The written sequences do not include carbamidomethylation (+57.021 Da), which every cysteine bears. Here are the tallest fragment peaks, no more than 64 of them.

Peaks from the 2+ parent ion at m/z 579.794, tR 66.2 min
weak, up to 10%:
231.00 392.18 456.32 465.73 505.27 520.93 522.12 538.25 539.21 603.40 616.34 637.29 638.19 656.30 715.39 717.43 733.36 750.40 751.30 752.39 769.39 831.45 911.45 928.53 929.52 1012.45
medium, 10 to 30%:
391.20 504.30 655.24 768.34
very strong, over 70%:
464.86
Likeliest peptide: DDPNNVLPFK, 0.99
Modified residues: none; Monoisotopic mass: 1157.5717 Da; Intensity explained: 91%; Bonds covered: 6 of 9; From protein: P146 adhesin like-protein, p97 paralog (p146, Q5ZZM3); Position in protein: 247-256; Observed mass: 1157.573 Da
Labelled peaks: 391.20: y3; 392.18: y3 isotope; 464.86: y8++; 504.30: y4; 505.27: y4 isotope; 539.21: b5-NH3; 603.40: y5; 637.29: b6-H2O; 638.19: b6-NH3; 655.24: b6; 656.30: b6 isotope; 717.43: y6; 751.30: b7-NH3; 752.39: b7-NH3 isotope; 768.34: b7; 769.39: b7 isotope; 928.53: y8; 929.52: y8 isotope; 1012.45: b9

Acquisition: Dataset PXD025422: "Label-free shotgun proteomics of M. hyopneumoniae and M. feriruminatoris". The study's record names Mesomycoplasma hyopneumoniae 232 and Mycoplasma feriruminatoris. Enzyme: trypsin. Instrument: LTQ Orbitrap Velos; fragmentation: CID. Fragment m/z values are accurate only to about 0.5.